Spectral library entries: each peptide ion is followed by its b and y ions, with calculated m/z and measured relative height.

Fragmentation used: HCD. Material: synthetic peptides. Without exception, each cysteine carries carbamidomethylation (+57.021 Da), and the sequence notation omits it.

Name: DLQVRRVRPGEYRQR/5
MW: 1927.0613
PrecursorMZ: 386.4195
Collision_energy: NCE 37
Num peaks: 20
175.119 349 y1
229.118 28 b2
230.143 17 y3^2+
302.491 39 y7^3+
303.178 169 y2
311.675 999 y4^2+
341.877 6 b8^3+
354.525 19 y8^3+
357.177 9 b3
374.228 13 b9^3+
376.196 30 y5^2+
387.548 66 y9^3+
393.235 14 b10^3+
404.707 146 y6^2+
436.249 35 b11^3+
453.233 354 y7^2+
459.279 18 y3
490.604 20 b12^3+
542.638 29 b13^3+
612.346 19 b5

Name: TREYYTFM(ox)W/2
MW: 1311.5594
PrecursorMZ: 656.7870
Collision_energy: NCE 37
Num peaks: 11
205.097 370 y1
258.156 140 b2
352.133 457 y2
387.199 240 b3
407.690 64 b6^2+
499.201 28 y3
550.262 386 b4
713.325 478 b5
814.373 973 b6
961.441 999 b7
1108.477 123 b8

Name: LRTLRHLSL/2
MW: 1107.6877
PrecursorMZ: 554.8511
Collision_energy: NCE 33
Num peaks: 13
110.071 199 imm(H)
132.102 63 y1
219.134 43 y2
270.192 53 b2
371.240 33 b3
389.246 56 b6^2+
445.788 30 b7^2+
469.277 137 y4
489.304 62 b8^2+
498.309 999 y8^2+
640.425 41 b5
738.462 36 y6
839.510 175 y7

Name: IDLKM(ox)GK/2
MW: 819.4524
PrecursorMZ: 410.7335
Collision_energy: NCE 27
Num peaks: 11
147.113 438 y1
204.134 62 y2
229.118 484 b2
240.136 40 y4^2+
296.678 675 y5^2+
351.170 216 y3
354.191 556 y6^2+
479.265 315 y4
592.349 630 y5
674.354 43 b6
707.376 999 y6

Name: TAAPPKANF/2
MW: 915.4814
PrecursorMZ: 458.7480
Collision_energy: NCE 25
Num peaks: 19
166.086 45 y1
173.092 697 b2
240.134 1 y4^2+
244.129 287 b3
280.129 5 y2
288.661 6 y5^2+
337.187 559 y6^2+
341.182 12 b4
351.166 3 y3
372.706 210 y7^2+
408.224 4 y8^2+
479.261 11 y4
566.330 1 b6
576.314 322 y5
637.367 9 b7
673.367 999 y6
744.404 381 y7
751.410 35 b8
815.441 18 y8

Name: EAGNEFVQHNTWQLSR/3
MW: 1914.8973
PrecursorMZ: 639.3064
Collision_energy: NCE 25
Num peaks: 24
175.119 33 y1
201.087 127 b2
252.150 11 y4^2+
258.108 19 b3
262.151 86 y2
345.190 41 y5^2+
372.151 20 b4
375.235 199 y3
395.714 21 y6^2+
501.194 18 b5
503.294 424 y4
521.265 265 y8^2+
585.294 308 y9^2+
634.828 751 y10^2+
689.373 264 y5
708.363 999 y11^2+
772.884 474 y12^2+
790.421 73 y6
829.905 102 y13^2+
858.416 723 y14^2+
893.935 94 y15^2+
904.464 116 y7
1041.522 79 y8
1169.581 24 y9

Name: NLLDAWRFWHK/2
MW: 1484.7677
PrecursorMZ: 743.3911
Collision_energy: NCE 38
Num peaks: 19
147.113 413 y1
228.134 999 b2
284.172 597 y2
341.218 260 b3
456.245 32 b4
470.251 157 y3
515.772 109 y7^2+
617.319 88 y4
629.828 95 y9^2+
686.370 28 y10^2+
773.421 203 y5
869.463 300 b7
959.500 277 y6
1016.531 252 b8
1030.537 699 y7
1145.564 812 y8
1202.611 304 b9
1258.648 678 y9
1339.669 87 b10

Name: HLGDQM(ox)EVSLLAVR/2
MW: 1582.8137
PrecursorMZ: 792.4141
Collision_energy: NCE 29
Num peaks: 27
175.119 150 y1
251.150 999 b2
274.187 33 y2
308.172 56 b3
345.224 93 y3
423.199 212 b4
458.309 59 y4
507.221 11 b9^2+
551.257 67 b5
571.393 32 y5
658.425 169 y6
698.293 22 b6
723.885 123 y13^2+
757.493 95 y7
827.335 39 b7
886.536 101 y8
926.404 42 b8
1013.436 20 b9
1033.571 66 y9
1126.520 26 b10
1161.630 87 y10
1239.604 26 b11
1276.657 45 y11
1310.641 12 b12
1333.678 526 y12
1409.709 20 b13
1446.762 83 y13

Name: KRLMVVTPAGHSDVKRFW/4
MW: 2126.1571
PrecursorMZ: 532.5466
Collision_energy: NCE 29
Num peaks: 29
205.097 102 y1
265.168 7 b4^2+
285.203 4 b2
314.702 64 b5^2+
318.684 6 y4^2+
364.236 76 b6^2+
368.219 109 y5^2+
414.760 90 b7^2+
433.891 281 y11^3+
464.919 8 b13^3+
467.574 71 y12^3+
469.248 19 y7^2+
508.267 18 y3
537.778 35 y8^2+
566.288 77 y9^2+
601.807 125 y10^2+
628.396 145 b5
641.696 10 b17^3+
650.333 999 y11^2+
696.874 36 b13^2+
700.857 250 y12^2+
727.465 85 b6
735.430 18 y5
750.391 50 y13^2+
799.926 9 y14^2+
828.512 45 b7
850.457 17 y6
937.489 35 y7
1131.569 8 y9

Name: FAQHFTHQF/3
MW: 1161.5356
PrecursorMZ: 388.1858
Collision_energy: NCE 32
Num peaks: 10
166.086 999 y1
219.113 56 b2
294.145 89 y2
408.693 166 y6^2+
431.204 143 y3
484.230 100 b4
508.241 40 y8^2+
532.251 158 y4
679.320 151 y5
816.379 174 y6